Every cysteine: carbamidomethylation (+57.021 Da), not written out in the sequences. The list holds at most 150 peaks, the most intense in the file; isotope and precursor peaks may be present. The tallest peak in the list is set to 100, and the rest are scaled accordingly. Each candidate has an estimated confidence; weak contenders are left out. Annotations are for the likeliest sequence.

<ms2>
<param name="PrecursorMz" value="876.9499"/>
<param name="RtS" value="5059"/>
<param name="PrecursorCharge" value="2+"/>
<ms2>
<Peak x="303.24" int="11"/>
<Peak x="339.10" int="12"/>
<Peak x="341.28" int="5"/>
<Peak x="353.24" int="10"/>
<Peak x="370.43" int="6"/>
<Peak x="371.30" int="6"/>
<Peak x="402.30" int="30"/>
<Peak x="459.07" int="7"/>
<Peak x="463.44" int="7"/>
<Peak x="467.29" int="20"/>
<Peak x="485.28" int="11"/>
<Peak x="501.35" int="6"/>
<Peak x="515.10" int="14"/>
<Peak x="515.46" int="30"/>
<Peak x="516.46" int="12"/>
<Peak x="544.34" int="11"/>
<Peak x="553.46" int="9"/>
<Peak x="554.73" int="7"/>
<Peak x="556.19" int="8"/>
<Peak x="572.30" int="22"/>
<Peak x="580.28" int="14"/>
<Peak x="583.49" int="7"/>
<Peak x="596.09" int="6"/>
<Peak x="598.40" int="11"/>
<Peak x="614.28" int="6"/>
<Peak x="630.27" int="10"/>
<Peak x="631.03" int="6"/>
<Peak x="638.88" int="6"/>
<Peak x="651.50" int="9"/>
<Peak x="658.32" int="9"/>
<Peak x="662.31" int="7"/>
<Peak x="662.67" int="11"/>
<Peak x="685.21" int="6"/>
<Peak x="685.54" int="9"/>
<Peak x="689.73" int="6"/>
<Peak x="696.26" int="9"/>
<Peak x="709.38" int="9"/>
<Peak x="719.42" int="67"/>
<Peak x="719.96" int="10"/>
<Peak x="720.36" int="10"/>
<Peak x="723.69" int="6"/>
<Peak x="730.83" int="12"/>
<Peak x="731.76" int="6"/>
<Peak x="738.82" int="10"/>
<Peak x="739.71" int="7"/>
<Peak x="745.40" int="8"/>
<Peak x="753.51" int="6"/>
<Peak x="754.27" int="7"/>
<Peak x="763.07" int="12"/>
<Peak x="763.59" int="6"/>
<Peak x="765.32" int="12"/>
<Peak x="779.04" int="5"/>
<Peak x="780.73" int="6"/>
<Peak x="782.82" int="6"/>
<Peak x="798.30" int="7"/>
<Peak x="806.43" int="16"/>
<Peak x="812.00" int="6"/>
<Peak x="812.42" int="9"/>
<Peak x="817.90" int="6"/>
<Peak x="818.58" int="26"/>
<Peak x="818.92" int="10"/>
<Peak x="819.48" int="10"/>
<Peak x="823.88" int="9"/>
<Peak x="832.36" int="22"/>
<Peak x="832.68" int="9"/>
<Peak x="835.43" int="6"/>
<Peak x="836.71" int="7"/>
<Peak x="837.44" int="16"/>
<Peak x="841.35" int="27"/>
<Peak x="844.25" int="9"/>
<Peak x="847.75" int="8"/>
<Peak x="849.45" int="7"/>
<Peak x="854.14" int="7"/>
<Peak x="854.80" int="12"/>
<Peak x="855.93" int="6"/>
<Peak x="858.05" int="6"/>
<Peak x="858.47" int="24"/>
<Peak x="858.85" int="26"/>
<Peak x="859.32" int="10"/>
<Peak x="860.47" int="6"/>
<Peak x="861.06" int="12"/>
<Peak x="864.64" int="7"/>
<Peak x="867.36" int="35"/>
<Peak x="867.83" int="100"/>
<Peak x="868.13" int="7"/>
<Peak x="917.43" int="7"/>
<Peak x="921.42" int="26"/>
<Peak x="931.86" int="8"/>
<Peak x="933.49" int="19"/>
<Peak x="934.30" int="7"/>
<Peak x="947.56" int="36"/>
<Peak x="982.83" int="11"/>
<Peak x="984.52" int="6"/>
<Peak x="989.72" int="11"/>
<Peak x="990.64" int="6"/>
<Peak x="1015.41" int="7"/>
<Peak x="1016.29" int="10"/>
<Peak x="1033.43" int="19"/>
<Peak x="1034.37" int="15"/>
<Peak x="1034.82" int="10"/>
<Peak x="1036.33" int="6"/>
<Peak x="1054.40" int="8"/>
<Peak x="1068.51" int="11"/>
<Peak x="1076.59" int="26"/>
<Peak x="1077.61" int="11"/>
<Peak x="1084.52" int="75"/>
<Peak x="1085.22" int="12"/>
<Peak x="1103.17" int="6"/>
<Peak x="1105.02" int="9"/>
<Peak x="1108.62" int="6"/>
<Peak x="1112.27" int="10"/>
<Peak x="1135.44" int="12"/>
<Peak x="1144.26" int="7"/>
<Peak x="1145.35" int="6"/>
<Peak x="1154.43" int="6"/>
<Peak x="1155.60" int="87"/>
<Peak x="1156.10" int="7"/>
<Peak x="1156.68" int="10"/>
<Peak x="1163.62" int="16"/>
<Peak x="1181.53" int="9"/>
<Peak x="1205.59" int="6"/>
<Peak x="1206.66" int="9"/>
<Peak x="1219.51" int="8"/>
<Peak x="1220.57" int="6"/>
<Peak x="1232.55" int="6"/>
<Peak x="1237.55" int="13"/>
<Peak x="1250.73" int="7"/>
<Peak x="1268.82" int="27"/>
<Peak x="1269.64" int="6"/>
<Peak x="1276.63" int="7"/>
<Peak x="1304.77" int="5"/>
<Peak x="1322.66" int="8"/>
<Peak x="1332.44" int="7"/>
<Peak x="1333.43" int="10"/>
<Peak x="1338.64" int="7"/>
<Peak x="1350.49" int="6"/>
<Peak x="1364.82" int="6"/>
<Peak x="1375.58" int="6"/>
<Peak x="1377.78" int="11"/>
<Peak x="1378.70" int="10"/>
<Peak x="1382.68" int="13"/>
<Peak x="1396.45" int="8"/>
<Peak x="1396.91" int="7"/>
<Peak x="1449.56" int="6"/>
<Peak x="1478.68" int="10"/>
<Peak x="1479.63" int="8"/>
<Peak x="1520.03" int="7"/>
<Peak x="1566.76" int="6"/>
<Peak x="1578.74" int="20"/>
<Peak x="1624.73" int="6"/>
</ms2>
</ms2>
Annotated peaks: 371.30 -> y3; 572.30 -> y5; 685.54 -> y6; 832.36 -> y7; 947.56 -> y8; 1084.52 -> y9; 1155.60 -> y10; 763.07 -> y13(2+); 812.42 -> y14(2+); 598.40 -> b5; 806.43 -> b7; 921.42 -> b8; 1068.51 -> b9; 1181.53 -> b10; 1382.68 -> b12; 1578.74 -> b14; 353.24 -> y3-H2O; 339.10 -> b3-H2O; 580.28 -> b5-H2O; 1163.62 -> b10-H2O; 467.29 -> y4-H2O or b4-H2O; 485.28 -> b4 or y4; 867.83 -> parent-H2O(2+)
Hits:
* EVQQLAHDFLSNPVR 99%
PTMs: none
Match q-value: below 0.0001
Order not shown by the fragments: Q3-L5, S11-N12, P13-V14

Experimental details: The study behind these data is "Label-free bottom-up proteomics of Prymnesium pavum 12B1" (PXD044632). The sample originates from Prymnesium parvum. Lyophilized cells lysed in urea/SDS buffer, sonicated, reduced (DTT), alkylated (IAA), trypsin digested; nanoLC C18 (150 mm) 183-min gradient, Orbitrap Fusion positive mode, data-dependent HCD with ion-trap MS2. Recorded for this sample: strain: 12B1; material: lyophilized cell pellet; extract: tryptic peptides (urea/SDS lysate). Digested with trypsin. Recorded with CID fragmentation (instrument: Orbitrap Fusion). Low-resolution MS/MS; allow 0.5 m/z on fragment masses.